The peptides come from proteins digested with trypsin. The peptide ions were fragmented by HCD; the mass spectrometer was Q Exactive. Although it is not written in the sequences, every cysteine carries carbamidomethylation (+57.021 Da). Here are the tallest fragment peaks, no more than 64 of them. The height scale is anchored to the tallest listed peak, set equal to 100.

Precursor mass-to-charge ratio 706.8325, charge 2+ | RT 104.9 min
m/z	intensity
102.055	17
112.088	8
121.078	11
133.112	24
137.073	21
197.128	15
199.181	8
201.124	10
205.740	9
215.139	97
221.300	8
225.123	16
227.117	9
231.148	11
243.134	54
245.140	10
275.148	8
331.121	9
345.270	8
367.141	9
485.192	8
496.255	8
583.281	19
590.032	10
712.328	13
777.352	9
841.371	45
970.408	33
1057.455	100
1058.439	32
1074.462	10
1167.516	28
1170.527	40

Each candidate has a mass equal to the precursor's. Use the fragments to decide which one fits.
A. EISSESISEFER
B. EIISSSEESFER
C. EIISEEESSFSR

The answer is C, EIISEEESSFSR.

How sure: very high, 99%
Fragment annotation: [(1057.455, "y9"), (215.139, "a2"), (243.134, "b2"), (841.371, "y7"), (1170.527, "y10"), (970.408, "y8"), (583.281, "y5"), (102.055, "a1"), (225.123, "b2-18"), (712.328, "y6"), (201.124, "internal IS"), (496.255, "y4"), (112.088, "imm. R-17")]